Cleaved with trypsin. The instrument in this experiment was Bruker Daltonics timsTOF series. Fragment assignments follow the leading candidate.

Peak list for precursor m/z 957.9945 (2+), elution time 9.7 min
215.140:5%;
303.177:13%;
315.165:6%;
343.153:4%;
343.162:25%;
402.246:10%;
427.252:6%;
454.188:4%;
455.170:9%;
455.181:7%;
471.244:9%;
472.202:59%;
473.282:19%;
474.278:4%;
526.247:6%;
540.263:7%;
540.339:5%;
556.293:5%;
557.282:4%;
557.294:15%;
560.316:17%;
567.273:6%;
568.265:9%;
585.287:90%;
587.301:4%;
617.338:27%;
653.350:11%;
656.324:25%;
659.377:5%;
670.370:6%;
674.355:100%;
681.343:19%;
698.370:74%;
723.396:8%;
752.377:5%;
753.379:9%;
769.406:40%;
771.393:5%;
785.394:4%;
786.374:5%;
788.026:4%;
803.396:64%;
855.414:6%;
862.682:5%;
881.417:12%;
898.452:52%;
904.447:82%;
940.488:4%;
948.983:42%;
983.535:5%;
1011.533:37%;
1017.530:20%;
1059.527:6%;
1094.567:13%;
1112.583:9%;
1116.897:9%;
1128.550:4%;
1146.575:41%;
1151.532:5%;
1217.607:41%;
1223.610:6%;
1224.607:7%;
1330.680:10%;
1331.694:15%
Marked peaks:
303.177  y2 +QR
402.246  y3 +V
473.282  y4 +A
560.316  y5 +S
617.338  y6 +G
674.355  y7 +G
803.396  y8 +E
904.447  y9 +T
1017.530  y10 +L
1146.575  y11 +E
1217.607  y12 +A
1330.680  y13 +L
343.162  b3 +NDI
472.202  b4 +E
585.287  b5 +I
698.370  b6 +L
769.406  b7 +A
898.452  b8 +E
1011.533  b9 +L
1112.583  b10 +T
785.394  y8-18
786.374  y8-17
1128.550  y11-18
454.188  b4-18
455.181  b4-17
567.273  b5-18
568.265  b5-17
681.343  b6-17
752.377  b7-17
881.417  b8-17
1094.567  b10-18
1223.610  b11-18
1224.607  b11-17
315.165  a3
557.294  a5
983.535  a9
948.983  prec-18^2
215.140  int. LT
427.252  int. EILA
471.244  int. DIEI
1331.694  y13 M+1
Sequences that fit:
1. NDIEILAELTEGGSAVQR: 0.99
Formula: C80H135N23O31; Error: +2.6 ppm; Matched intensity: 87%; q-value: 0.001; Order taken from the database: N1-I3, Q17-R18